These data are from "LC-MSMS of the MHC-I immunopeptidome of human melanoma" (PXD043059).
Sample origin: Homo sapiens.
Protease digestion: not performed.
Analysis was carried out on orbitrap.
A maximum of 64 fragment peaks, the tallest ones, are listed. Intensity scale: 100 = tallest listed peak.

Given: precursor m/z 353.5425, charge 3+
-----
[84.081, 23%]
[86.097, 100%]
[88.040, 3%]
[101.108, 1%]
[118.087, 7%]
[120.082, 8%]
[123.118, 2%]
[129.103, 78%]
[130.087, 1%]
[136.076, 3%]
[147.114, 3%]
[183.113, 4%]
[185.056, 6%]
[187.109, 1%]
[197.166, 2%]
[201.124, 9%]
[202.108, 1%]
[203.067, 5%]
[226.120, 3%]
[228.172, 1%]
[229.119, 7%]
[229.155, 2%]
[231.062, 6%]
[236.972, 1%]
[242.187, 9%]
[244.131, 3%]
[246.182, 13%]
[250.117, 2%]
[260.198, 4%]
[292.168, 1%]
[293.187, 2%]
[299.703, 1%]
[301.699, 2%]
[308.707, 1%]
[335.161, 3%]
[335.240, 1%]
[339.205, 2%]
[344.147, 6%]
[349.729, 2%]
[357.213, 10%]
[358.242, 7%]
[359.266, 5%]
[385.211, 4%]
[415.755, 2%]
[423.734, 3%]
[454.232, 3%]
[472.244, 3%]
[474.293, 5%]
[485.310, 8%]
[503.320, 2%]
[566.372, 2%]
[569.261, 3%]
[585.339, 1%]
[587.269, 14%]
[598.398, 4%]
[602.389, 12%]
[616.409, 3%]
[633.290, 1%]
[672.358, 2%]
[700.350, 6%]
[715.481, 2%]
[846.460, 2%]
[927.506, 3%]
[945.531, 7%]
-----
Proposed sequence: LDDIKDLKV
Probability: 99%
PTMs: none
Molecular formula: C47H83N11O16
Theoretical neutral mass: 1057.6019 Da
Precursor error: +3.5 ppm
Matched intensity: 61%
Cleavages seen: 8 of 8
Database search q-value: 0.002
Source protein: Helicase MOV-10 (MOV10, Q9HCE1)
Order taken from the database: none
Peak identities: y1 = 118.087, y2 = 246.182, y3 = 359.266, y4 = 474.293, y5 = 602.389, y5++ = 301.699, y6 = 715.481, y6++ = 358.242, y7++ = 415.755, y8 = 945.531, b2 = 229.119, b3 = 344.147, b6 = 700.350, y2-H2O = 228.172, y2-NH3 = 229.155, y5-NH3++ = 293.187, y6-NH3++ = 349.729, a2 = 201.124, a6 = 672.358, internal DD-CO = 203.067, internal DD = 231.062, internal IK = 242.187, internal KD = 244.131, internal DIK = 357.213, internal DDIK = 472.244, internal KDLK = 485.310, Imm-K-NH3 = 84.081, Imm-L/I = 86.097, Imm-D = 88.040, Imm-K = 101.108